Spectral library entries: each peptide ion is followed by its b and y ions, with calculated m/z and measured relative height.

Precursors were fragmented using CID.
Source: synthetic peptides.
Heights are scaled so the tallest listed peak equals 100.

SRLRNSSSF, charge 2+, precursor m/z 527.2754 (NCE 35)
166.086 44 y1
244.140 22 b2
253.118 56 y2
257.166 22 b4^2+
314.188 56 b5^2+
340.150 33 y3
349.167 11 y6^2+
357.704 22 b6^2+
401.220 22 b7^2+
427.182 33 y4
444.736 100 b8^2+
483.759 11 y8^2+
513.326 67 b4
697.326 67 y6
810.410 89 y7

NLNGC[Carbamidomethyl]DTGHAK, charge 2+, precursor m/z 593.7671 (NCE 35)
218.150 4 y2
228.134 15 b2
314.656 2 y6^2+
342.177 9 b3
355.209 7 y3
394.671 7 y7^2+
399.199 13 b4
412.230 15 y4
480.204 73 y9^2+
513.278 100 y5
536.746 29 y10^2+
559.229 5 b5
628.305 33 y6
674.256 33 b6
775.304 9 b7
788.336 13 y7
845.357 80 y8
959.400 60 y9
969.384 13 b9
1040.421 7 b10

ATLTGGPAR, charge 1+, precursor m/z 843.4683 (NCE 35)
286.176 21 b3
343.209 30 y3
387.224 15 b4
400.230 64 y4
444.245 6 b5
457.252 100 y5
501.267 28 b6
558.299 72 y6
598.320 15 b7
669.357 40 b8
671.383 70 y7
772.431 38 y8

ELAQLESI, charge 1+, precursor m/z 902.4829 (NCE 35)
314.171 2 b3
442.230 22 b4
461.261 5 y4
555.314 40 b5
589.319 16 y5
660.356 18 y6
684.356 100 b6
771.388 76 b7
773.440 1 y7

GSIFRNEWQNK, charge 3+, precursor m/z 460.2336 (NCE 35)
145.061 4 b2
258.145 4 b3
261.156 2 y2
281.161 1 b5^2+
288.150 3 y4^2+
389.214 10 y3
402.704 11 b7^2+
405.213 2 b4
409.693 2 y6^2+
487.744 17 y7^2+
495.743 5 b8^2+
559.773 1 b9^2+
561.314 93 b5
575.294 16 y4
617.820 100 y9^2+
704.336 1 y5
804.400 1 b7
818.379 1 y6

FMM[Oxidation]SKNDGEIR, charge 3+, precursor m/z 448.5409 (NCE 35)
175.119 4 y1
279.116 12 b2
288.203 17 y2
295.151 4 y5^2+
321.143 2 b5^2+
352.172 2 y6^2+
378.164 2 b6^2+
416.220 5 y7^2+
417.246 9 y3
426.152 11 b3
435.678 16 b7^2+
459.736 17 y8^2+
464.189 1 b8^2+
474.267 18 y4
513.184 2 b4
528.710 5 b9^2+
533.253 100 y9^2+
585.252 2 b10^2+
589.294 7 y5
598.774 22 y10^2+
641.279 3 b5
703.337 5 y6

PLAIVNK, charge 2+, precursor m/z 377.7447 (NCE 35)
147.113 2 y1
211.144 29 b2
261.156 4 y2
282.181 11 b3
360.224 13 y3
395.265 6 b4
473.308 11 y4
494.334 4 b5
544.345 100 y5
608.377 2 b6
657.429 16 y6

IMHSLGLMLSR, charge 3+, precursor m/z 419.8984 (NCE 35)
175.119 8 y1
188.121 5 y3^2+
245.132 5 b2
253.641 33 y4^2+
262.151 35 y2
291.657 1 b5^2+
310.183 6 y5^2+
320.168 2 b6^2+
338.694 2 y6^2+
375.235 100 y3
376.710 35 b7^2+
382.191 4 b3
395.236 3 y7^2+
442.230 26 b8^2+
469.223 1 b4
498.772 11 b9^2+
506.276 63 y4
507.282 17 y9^2+
542.288 1 b10^2+
572.802 7 y10^2+
582.307 9 b5
619.360 2 y5
639.328 25 b6
676.381 3 y6
752.412 36 b7
883.453 8 b8

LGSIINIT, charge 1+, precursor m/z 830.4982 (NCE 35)
371.229 4 b4
460.277 4 y4
484.313 9 b5
598.356 22 b6
711.440 100 b7

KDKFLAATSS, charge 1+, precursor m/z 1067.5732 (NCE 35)
372.224 4 b3
519.293 3 b4
549.288 1 y6
632.377 25 b5
696.356 2 y7
703.414 44 b6
774.451 85 b7
824.451 21 y8
875.499 100 b8
939.478 13 y9
962.531 92 b9

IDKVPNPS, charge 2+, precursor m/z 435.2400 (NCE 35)
203.103 90 y2
229.118 43 b2
317.146 10 y3
334.192 5 b6^2+
357.213 22 b3
378.698 12 y7^2+
382.719 43 b7^2+
414.198 83 y4
456.282 62 b4
513.267 12 y5
553.334 8 b5
641.362 85 y6
667.377 100 b6
756.389 48 y7

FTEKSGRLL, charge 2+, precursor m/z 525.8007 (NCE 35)
245.186 1 y2
249.123 9 b2
337.221 7 y6^2+
378.166 4 b3
401.743 19 y7^2+
403.711 12 b7^2+
452.267 40 y8^2+
458.309 34 y4
460.253 18 b8^2+
506.261 4 b4
545.341 100 y5
593.293 6 b5
673.436 48 y6
802.478 33 y7
806.416 1 b7
903.526 1 y8

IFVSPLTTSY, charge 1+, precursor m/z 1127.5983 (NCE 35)
447.260 3 b4
471.209 3 y4
544.313 5 b5
584.293 2 y5
657.397 21 b6
681.345 100 y6
758.445 15 b7
768.377 42 y7
859.492 30 b8
867.446 10 y8
946.524 45 b9
1014.514 2 y9